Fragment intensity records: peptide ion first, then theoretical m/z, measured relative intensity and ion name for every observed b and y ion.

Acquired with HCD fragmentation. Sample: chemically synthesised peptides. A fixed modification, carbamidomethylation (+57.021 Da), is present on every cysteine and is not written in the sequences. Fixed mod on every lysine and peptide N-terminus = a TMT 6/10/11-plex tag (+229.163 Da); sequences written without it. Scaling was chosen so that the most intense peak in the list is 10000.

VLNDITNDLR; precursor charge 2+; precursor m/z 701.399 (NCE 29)
175.1190 <1200> "y1"
288.2030 <10000> "y2"
329.2386 <2700> "b1"
442.3227 <800> "b2"
517.2729 <100> "y4"
556.3656 <300> "b3"
618.3206 <200> "y5"
671.3926 <2800> "b4"
731.4046 <2100> "y6"
784.4766 <1000> "b5"
846.4316 <200> "y7"
885.5243 <500> "b6"
960.4745 <600> "y8"
999.5672 <200> "b7"
1114.5941 <7402> "b8"
1227.6782 <500> "b9"

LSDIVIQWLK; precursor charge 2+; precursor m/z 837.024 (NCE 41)
343.2543 <1899> "b1"
376.2757 <3799> "y1"
430.2863 <800> "b2"
489.3598 <2200> "y2"
545.3132 <10000> "b3"
658.3973 <4600> "b4"
675.4391 <2000> "y3"
757.4657 <4500> "b5"
803.4977 <1200> "y4"
870.5498 <1801> "b6"
916.5817 <800> "y5"
998.6083 <1400> "b7"
1015.6501 <400> "y6"
1128.7343 <200> "y7"
1184.6876 <200> "b8"
1330.7932 <200> "y9"

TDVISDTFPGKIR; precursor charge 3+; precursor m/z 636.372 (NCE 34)
175.1190 <2500> "y1"
288.2030 <300> "y2"
331.2179 <900> "b1"
400.2712 <3999> "y5++"
446.2448 <5298> "b2"
473.8054 <1200> "y6++"
524.3292 <10000> "y7++"
545.3132 <4800> "b3"
581.8427 <200> "y8++"
625.3588 <500> "y9++"
658.3973 <3201> "b4"
681.9008 <900> "y10++"
702.4824 <600> "y4"
731.4350 <1899> "y11++"
745.4293 <1000> "b5"
788.9484 <1100> "y12++"
799.5352 <5601> "y5"
810.4559 <900> "b11++"
860.4563 <7998> "b6"
866.9979 <1000> "b12++"
946.6036 <800> "y6"
961.5040 <2300> "b7"
1047.6512 <1100> "y7"
1108.5724 <700> "b8"
1162.6782 <700> "y8"
1249.7102 <2300> "y9"
1362.7943 <800> "y10"
1461.8627 <100> "y11"

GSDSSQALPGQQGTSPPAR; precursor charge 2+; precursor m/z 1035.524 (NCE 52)
175.1190 <4099> "y1"
246.1561 <300> "y2"
287.1917 <2200> "b1"
343.2088 <1300> "y3"
374.2237 <1801> "b2"
440.2616 <3701> "y4"
471.2436 <300> "y9++"
489.2506 <10000> "b3"
527.2936 <600> "y5"
548.2807 <900> "y11++"
576.2827 <2500> "b4"
628.3413 <200> "y6"
663.3147 <3101> "b5"
685.3628 <400> "y7"
791.3733 <5200> "b6"
813.4213 <200> "y8"
862.4104 <2300> "b7"
975.4944 <300> "b8"
1095.5542 <400> "y11"

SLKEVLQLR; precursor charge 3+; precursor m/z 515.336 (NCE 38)
175.1190 <10000> "y1"
288.2030 <700> "y2"
317.2022 <1400> "b1"
394.2757 <1400> "b3++"
416.2616 <500> "y3"
430.2863 <500> "b2"
458.7970 <7998> "b4++"
508.3312 <9600> "b5++"
529.3456 <1000> "y4"
557.8609 <900> "y7++"
564.8733 <6602> "b6++"
614.4030 <1100> "y8++"
628.4141 <1500> "y5"
628.9026 <6299> "b7++"
685.4446 <1899> "b8++"
757.4567 <500> "y6"
1128.7393 <100> "b6"

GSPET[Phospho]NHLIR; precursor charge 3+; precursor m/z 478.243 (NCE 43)
175.1190 <6802> "y1"
269.6766 <2000> "y4++"
287.1917 <1400> "b1"
288.2030 <3401> "y2"
374.2237 <10000> "b2"
401.2871 <4700> "y3"
538.3460 <1899> "y4"
600.3190 <1200> "b4"
652.3889 <700> "y5"

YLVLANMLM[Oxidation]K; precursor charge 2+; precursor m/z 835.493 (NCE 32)
376.2757 <3601> "y1"
393.2336 <6602> "b1"
506.3176 <8398> "b2"
523.3112 <1500> "y2"
605.3860 <10000> "b3"
636.3952 <1400> "y3"
718.4701 <7100> "b4"
767.4357 <1100> "y4"
789.5072 <4700> "b5"
881.4786 <2600> "y5"
903.5501 <2700> "b6"
952.5157 <3301> "y6"
1034.5906 <2500> "b7"
1065.5997 <3601> "y7"
1147.6747 <2100> "b8"
1164.6682 <2100> "y8"
1277.7523 <1700> "y9"
1294.7101 <700> "b9"

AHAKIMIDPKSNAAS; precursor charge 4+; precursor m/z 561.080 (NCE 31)
106.0499 <1200> "y1"
177.0870 <1700> "y2"
219.6367 <200> "b2++"
248.1241 <200> "y3"
255.1553 <200> "b3++"
289.5253 <700> "b4+++"
301.2073 <100> "b1"
327.2199 <3999> "b5+++"
362.1670 <100> "y4"
370.9001 <3601> "b6+++"
408.5948 <2100> "b7+++"
433.7843 <900> "b4++"
438.2662 <200> "b2"
446.9371 <10000> "b8+++"
449.1991 <100> "y5"
452.2585 <600> "y7++"
479.2880 <300> "b9+++"
490.3263 <1300> "b5++"
555.8466 <2000> "b6++"
598.3740 <5400> "b10+++"
612.3885 <1400> "b7++"
627.3847 <2000> "b11+++"
665.3990 <5801> "b12+++"
669.9020 <5801> "b8++"
689.0780 <7500> "b13+++"
712.7571 <1801> "b14+++"
903.5097 <300> "y7"
1018.5367 <100> "y8"

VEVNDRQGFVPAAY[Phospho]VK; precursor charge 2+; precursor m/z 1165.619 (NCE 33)
329.2386 <1600> "b1"
376.2757 <7100> "y1"
458.2812 <1600> "b2"
475.3441 <1801> "y2"
557.3496 <1000> "b3"
671.3926 <700> "b4"
718.3738 <1700> "y3"
771.4173 <500> "b12++"
772.9130 <3201> "y11++"
786.4195 <4700> "b5"
789.4109 <2100> "y4"
887.4479 <400> "y13++"
928.4507 <800> "b14++"
942.5206 <1200> "b6"
957.5008 <10000> "y6"
977.9849 <800> "b15++"
1056.5692 <1000> "y7"
1260.6591 <500> "y9"
1274.6691 <1100> "b9"
1373.7374 <4900> "b10"
1544.8187 <1801> "y11"

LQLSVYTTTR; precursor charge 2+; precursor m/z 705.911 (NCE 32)
175.1190 <5498> "y1"
276.1666 <1100> "y2"
343.2543 <7002> "b1"
377.2143 <400> "y3"
471.3128 <6001> "b2"
478.2620 <900> "y4"
584.3969 <2500> "b3"
641.3253 <1200> "y5"
671.4290 <4099> "b4"
740.3937 <1200> "y6"
770.4974 <7202> "b5"
827.4258 <4600> "y7"
933.5607 <4099> "b6"
940.5098 <4299> "y8"
1034.6084 <3201> "b7"
1068.5684 <10000> "y9"
1135.6560 <900> "b8"